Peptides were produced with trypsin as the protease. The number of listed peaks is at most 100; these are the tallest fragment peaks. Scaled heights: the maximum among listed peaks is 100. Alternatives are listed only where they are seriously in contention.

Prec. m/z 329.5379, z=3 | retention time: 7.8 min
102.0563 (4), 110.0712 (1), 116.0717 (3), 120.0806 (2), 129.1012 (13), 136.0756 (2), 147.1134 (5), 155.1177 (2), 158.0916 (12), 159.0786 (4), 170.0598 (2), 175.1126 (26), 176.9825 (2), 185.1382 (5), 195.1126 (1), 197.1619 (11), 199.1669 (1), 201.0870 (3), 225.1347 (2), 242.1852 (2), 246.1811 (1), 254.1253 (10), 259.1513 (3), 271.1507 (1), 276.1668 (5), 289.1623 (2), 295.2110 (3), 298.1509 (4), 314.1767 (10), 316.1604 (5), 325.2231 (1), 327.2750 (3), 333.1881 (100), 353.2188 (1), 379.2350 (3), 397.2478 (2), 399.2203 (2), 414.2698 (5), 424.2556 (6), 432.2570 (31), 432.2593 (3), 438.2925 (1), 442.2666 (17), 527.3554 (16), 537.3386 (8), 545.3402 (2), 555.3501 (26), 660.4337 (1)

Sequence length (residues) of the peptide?
Number of residues: 9.

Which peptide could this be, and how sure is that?
KLAELVGTR
Est. probability: 99%

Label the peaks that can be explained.
333.19 is y3, 432.26 is y4, 555.35 is b5, 442.27 is b4, 527.36 is a5, 158.09 is y1-NH3, 537.34 is b5-H2O, 424.26 is b4-H2O, 316.16 is y3-NH3, 276.17 is y2, 414.27 is a4, 102.06 is Imm-E, 201.09 is internal-AE, 295.21 is b3-H2O, 545.34 is y5, 242.19 is b2

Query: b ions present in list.
b2, b4 and b5.